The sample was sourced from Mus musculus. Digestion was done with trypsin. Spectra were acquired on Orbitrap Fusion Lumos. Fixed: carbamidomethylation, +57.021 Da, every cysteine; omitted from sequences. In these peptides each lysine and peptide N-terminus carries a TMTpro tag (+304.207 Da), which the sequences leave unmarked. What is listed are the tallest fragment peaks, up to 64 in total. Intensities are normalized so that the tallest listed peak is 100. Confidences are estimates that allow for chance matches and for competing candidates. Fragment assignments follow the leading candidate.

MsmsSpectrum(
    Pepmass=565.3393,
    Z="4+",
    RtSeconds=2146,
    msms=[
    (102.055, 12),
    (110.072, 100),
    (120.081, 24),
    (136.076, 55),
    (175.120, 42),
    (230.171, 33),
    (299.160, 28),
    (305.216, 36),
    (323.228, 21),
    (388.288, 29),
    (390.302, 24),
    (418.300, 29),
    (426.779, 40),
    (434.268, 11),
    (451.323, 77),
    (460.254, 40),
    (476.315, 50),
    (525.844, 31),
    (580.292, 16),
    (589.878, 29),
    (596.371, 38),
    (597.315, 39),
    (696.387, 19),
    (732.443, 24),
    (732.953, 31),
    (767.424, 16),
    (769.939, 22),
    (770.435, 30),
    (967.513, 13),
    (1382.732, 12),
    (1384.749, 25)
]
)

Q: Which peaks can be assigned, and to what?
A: [(175.12, "y1 +R"), (460.25, "y4 +GVE"), (597.32, "y5 +H"), (299.16, "y5++"), (696.39, "y6 +V"), (967.51, "y9 +GDV"), (426.78, "b2++ +KD"), (476.32, "b3++ +V"), (525.84, "b4++ +V"), (589.88, "b5++ +Q"), (732.44, "b8++ +LGD"), (580.29, "y5-NH3"), (102.06, "Imm-E"), (110.07, "Imm-H"), (305.22, "whole tag")]

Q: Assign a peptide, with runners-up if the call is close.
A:
1. KDVVQLGDVVHGVER, strong

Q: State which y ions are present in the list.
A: y1, y4, y5, y6 and y9.